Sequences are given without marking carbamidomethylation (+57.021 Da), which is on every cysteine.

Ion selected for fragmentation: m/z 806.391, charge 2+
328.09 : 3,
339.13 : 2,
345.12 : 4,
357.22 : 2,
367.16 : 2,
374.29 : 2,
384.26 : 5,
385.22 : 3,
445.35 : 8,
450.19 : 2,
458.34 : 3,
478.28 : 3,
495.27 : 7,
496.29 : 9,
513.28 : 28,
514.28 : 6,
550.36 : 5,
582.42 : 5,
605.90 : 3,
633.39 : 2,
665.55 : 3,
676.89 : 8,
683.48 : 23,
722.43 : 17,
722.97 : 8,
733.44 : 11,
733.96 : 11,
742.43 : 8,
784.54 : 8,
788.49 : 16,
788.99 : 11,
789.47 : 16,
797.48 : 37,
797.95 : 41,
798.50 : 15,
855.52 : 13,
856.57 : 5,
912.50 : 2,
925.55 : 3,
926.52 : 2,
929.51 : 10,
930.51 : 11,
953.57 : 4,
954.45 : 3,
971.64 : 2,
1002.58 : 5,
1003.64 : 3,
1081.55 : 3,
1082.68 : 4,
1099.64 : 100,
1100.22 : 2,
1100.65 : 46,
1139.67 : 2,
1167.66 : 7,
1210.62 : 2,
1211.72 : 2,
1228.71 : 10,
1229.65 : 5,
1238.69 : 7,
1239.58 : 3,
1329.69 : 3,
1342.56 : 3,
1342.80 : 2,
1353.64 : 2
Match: PATNEPFGDTHANLK [99%]
Mods: none | Formula: C70H106N20O24 | Monoisotopic mass: 1610.7689 Da | Explained intensity: 58% | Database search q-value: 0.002 | Taxon: Acidithiobacillus caldus | Observed mass: 1610.767 Da
Fragment ions: y3 (374.29), y4 (445.35), y6 (683.48), y7 (798.50), y8 (855.52), y10 (1099.64), y10^2 (550.36), y11 (1228.71), y12 (1342.80), y13^2 (722.43), b4 (384.26), b5 (513.28), b9 (929.51), b11 (1167.66), b12 (1238.69), b14^2 (733.44), y3-NH3 (357.22), y10-H2O (1081.55), y10-NH3 (1082.68), b4-NH3 (367.16), b5-H2O (495.27), b5-NH3 (496.29), b9-NH3 (912.50), prec-H2O^2 (797.48), b5 M+1 (514.28), y8 M+1 (856.57), y11 M+1 (1229.65), b12 M+1 (1239.58)

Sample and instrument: Organism(s): Acidithiobacillus caldus. Part of a biomining project studying planktonic and mineral-attached (biofilm) cells of acidophilic bacteria during chalcopyrite bioleaching, alone or in combinations and inoculation orders. This dataset holds proteomes of planktonic Acidithiobacillus caldus cells. Sample conditions: material: planktonic cells. The proteins had been digested by trypsin. The data come from LTQ Orbitrap Elite. The fragment scans are low resolution (about ±0.5 m/z).